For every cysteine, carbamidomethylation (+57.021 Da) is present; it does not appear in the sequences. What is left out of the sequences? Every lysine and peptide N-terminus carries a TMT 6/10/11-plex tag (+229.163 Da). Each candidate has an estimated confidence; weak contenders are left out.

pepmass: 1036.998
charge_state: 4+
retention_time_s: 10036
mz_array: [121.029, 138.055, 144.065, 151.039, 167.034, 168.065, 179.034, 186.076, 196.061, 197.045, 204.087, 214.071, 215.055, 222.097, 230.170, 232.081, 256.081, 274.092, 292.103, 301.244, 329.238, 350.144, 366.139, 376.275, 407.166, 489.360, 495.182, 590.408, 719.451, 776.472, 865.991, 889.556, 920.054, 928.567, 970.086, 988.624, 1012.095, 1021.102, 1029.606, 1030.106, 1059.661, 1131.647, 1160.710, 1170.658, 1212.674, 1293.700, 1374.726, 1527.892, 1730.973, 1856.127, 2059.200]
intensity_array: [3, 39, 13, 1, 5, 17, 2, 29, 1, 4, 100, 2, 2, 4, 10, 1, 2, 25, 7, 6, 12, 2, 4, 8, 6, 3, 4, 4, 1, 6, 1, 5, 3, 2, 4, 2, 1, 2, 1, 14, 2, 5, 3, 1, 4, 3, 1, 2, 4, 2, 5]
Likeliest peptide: VPGNVTAVLGETLK plus an N-glycan near 2288 Da; its composition is open, taking the precursor as the M+1 isotope peak
Reliability: 0.90
Alternative assignments: none close
Neutral mass: 4143.963 Da
Peak labels:
* 138.055 = HexNAc fragment
* 144.065 = HexNAc fragment
* 168.065 = HexNAc-2H2O
* 186.076 = HexNAc-H2O
* 204.087 = HexNAc
* 230.170 = whole tag
* 274.092 = NeuAc-H2O
* 292.103 = NeuAc
* 301.244 = a1
* 329.238 = b1
* 366.139 = HexHexNAc
* 376.275 = y1
* 489.360 = y2
* 590.408 = y3
* 719.451 = y4
* 776.472 = y5
* 889.556 = y6
* 928.567 = Y0++
* 988.624 = y7
* 1030.106 = Y1++
* 1059.661 = y8
* 1131.647 = Y2++
* 1160.710 = y9
* 1212.674 = Y3++
* 1293.700 = Y4++
* 1374.726 = Y5++
* 1527.892 = y13
* 1856.127 = Y0
* 2059.200 = Y1

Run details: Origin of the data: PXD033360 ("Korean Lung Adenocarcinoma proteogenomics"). The biological material was derived from Homo sapiens. Sample conditions: material: lung tissue; clinical group: never-smoker lung adenocarcinoma without EGFR or ALK alteration; extract: tryptic peptides, high-pH reversed-phase fraction, global proteome; fraction: 1. enzyme=trypsin. Fragmentation was carried out by HCD, with Q Exactive as the instrument.